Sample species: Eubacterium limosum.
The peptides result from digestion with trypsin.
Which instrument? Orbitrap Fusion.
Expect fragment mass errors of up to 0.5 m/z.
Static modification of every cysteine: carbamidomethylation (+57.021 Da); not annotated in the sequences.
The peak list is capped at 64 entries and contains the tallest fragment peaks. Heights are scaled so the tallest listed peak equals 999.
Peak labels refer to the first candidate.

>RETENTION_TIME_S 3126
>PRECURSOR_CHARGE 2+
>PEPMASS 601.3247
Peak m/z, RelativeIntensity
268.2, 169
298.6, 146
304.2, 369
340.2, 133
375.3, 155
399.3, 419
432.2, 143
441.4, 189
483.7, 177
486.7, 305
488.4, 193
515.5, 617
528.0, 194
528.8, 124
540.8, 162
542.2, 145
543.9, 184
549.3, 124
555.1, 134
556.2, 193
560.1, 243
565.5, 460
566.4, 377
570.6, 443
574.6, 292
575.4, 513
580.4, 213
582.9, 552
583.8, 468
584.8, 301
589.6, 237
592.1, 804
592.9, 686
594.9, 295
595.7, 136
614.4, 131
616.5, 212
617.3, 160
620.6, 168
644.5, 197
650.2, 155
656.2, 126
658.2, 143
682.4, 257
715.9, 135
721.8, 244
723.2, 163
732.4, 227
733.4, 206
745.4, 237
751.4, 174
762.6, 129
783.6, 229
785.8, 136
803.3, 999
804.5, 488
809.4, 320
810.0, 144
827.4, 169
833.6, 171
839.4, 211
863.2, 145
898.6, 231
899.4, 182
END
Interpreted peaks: 268.2: b3-H2O, 304.2: y2, 375.3: y3, 399.3: b4, 488.4: y4, 515.5: y9++, 592.1: precursor-H2O++, 732.4: y6, 803.3: y7, 804.5: y7 iso1, 809.4: b8-H2O, 827.4: b8, 898.6: b9
ID: ATLIADEIAER
Match confidence: secure
Modifications: none
Chemical formula: C51H88N14O19
Explained intensity: 31%
Backbone bonds with an ion: 6 of 10
Precursor neutral mass: 1200.635 Da
Residues whose order the peaks leave open: A1-T2, D6-E7, E10-R11